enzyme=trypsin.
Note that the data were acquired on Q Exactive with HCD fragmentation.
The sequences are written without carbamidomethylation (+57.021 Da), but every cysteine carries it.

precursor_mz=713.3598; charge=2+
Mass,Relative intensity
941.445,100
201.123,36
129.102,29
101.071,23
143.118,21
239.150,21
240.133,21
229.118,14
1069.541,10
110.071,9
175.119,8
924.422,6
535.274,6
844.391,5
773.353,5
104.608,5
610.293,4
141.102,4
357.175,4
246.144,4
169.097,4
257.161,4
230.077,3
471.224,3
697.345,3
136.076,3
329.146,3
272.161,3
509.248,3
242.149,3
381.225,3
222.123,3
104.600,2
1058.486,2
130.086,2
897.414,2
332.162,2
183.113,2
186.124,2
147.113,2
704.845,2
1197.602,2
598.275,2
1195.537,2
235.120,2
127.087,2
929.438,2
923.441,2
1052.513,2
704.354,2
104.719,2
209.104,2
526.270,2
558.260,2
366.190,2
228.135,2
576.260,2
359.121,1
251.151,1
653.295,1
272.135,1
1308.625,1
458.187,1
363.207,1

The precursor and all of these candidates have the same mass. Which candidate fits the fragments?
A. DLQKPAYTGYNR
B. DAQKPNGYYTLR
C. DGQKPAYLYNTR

The answer is A.

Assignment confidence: 99%
Annotated peaks:
- 101.071: imm(Q)
- 136.076: imm(Y)
- 141.102: internal PA-CO
- 169.097: internal PA
- 175.119: y1
- 201.123: a2
- 229.118: b2
- 242.149: internal LQ
- 257.161: internal QK
- 272.135: y2-NH3
- 332.162: internal PAY
- 357.175: b3
- 471.224: y8^2+
- 509.248: y4
- 526.270: y9-H2O^2+
- 535.274: y9^2+
- 610.293: y5
- 653.295: internal PAYTGY
- 704.354: p-H2O^2+
- 704.845: p-NH3^2+
- 773.353: y6
- 844.391: y7
- 923.441: y8-H2O
- 924.422: y8-NH3
- 941.445: y8
- 1052.513: y9-NH3
- 1069.541: y9
- 1197.602: y10